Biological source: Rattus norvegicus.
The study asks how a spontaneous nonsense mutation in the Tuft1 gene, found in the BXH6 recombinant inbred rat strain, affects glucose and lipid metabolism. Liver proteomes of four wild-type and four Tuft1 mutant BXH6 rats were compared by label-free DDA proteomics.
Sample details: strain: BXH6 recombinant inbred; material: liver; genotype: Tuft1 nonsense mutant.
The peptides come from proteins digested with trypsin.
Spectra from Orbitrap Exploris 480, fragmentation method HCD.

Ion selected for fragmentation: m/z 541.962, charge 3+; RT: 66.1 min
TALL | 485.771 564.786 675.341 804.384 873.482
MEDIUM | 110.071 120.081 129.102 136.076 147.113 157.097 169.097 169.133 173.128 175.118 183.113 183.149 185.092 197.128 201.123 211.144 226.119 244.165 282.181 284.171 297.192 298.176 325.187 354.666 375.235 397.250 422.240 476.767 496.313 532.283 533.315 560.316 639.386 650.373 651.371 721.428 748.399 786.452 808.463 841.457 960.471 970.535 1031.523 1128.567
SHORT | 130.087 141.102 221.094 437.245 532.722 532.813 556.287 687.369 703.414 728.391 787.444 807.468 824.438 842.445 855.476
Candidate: VTVPVPAGVEDGQTVR - confident
Modified residues: none
Chemical formula: C70H118N20O24
Monoisotopic mass: 1622.8628 Da
Bond coverage: 11 of 15
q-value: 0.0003
Observed mass: 1622.864 Da
Order not fixed by the main ion series: V1-T2, V3-P4, G12-Q13, T14-V15
Marked peaks: [(173.128, "a2"), (175.118, "y1"), (183.113, "b2-H2O"), (201.123, "b2"), (226.119, "int(PAG)"), (282.181, "b3-H2O"), (298.176, "int(TVP)"), (325.187, "int(VPAG)"), (375.235, "y3"), (397.250, "b4"), (422.240, "int(PVPAG)"), (496.313, "b5"), (560.316, "y5"), (564.786, "y11++"), (675.341, "y6"), (703.414, "b8-H2O"), (721.428, "b8"), (804.384, "y7"), (960.471, "y9"), (1031.523, "y10"), (1128.567, "y11")]